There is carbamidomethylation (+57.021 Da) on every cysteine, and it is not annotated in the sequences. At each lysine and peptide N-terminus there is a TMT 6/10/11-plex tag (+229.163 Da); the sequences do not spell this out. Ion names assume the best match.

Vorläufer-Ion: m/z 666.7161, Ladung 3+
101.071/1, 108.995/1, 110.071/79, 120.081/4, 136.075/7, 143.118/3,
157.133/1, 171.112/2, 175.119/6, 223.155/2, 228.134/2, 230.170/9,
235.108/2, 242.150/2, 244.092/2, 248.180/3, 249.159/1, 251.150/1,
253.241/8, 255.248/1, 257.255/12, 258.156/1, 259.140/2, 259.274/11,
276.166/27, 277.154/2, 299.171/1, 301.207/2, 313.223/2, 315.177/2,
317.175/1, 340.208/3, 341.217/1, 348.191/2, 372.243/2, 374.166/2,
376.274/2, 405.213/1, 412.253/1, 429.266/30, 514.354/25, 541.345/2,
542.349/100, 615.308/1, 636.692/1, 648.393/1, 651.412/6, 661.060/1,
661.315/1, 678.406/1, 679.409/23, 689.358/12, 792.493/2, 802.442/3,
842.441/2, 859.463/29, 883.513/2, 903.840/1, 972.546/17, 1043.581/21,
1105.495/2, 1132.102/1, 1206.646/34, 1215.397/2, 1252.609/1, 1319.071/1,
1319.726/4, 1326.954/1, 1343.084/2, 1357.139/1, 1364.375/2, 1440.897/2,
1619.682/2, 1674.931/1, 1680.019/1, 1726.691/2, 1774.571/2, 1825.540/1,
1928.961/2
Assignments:
175.119  y1 +R
276.166  y2 +T
689.358  y6
802.442  y7 +I
859.463  y8 +G
972.546  y9 +I
1043.581  y10 +A
1206.646  y11 +Y
1319.726  y12 +I
301.207  b1 +A
372.243  b2 +A
429.266  b3 +G
542.349  b4 +I
679.409  b5 +H
340.208  b5²⁺
792.493  b6 +I
258.156  y2-H2O
259.140  y2-NH3
374.166  y3-NH3
615.308  y5-NH3
842.441  y8-NH3
514.354  a4
651.412  a5
143.118  internal GI-CO
171.112  internal GI
223.155  internal IH-CO
228.134  internal GIG
235.108  internal YA
242.150  internal LQ
244.092  internal QD
249.159  internal IY-CO
251.150  internal IH
277.154  internal IY
299.171  internal GLQ
341.217  internal IGIG
348.191  internal IYA
405.213  internal YAIG
412.253  internal IGLQ
101.071  Imm-Q
110.071  Imm-H
136.075  Imm-Y
230.170  tag ion
Possible identities:
* AAGIHIYAIGIGLQDTR (prob. 0.99)
Calculated mass: 1997.1261 Da | Bonds covered: 13 of 16 | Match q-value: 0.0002 | From protein: Collagen, type VI, alpha (MGAL_10B022863, A0A8B6H779) | Residues: 2629-2645 | Taxon: Mytilus galloprovincialis | Observed mass: 1997.126 Da | Residues the ladder does not order: G12-D15

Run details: The sample was prepared from Mytilus galloprovincialis. The enzyme used for digestion was trypsin. For these measurements the instrument was LTQ Orbitrap Elite.